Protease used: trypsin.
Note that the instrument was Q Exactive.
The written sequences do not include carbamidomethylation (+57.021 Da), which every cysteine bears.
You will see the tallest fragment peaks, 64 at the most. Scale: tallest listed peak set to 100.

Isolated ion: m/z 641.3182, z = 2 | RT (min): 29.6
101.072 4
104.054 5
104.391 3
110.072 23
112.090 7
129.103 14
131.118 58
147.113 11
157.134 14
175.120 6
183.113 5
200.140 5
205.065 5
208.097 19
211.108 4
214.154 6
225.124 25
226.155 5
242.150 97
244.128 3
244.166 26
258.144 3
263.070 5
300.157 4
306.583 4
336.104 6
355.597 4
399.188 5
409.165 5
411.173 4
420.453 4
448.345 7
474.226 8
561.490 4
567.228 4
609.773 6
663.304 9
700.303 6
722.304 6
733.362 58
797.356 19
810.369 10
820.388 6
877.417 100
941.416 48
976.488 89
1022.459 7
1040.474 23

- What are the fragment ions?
  175.120 -> y1 +R, 700.303 -> y5, 797.356 -> y6 +P, 399.188 -> y6 2+, 941.416 -> y8 +GS, 1040.474 -> y9 +V, 242.150 -> b2 +LQ, 733.362 -> y6-CH4SO, 877.417 -> y8-CH4SO, 976.488 -> y9-CH4SO, 1022.459 -> y9-H2O, 225.124 -> b2-NH3, 214.154 -> a2, 244.128 -> int. VGS, 101.072 -> immonium Q, 104.054 -> immonium M

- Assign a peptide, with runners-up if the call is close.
  LQVGSPTNM[Oxidation]YR
Certainty: confident

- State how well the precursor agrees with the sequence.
  Against the calculated m/z of 641.3164, the error is +2.7 ppm.

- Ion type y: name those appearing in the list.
  y1, y5, y6, y8 and y9.

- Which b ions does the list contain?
  b2.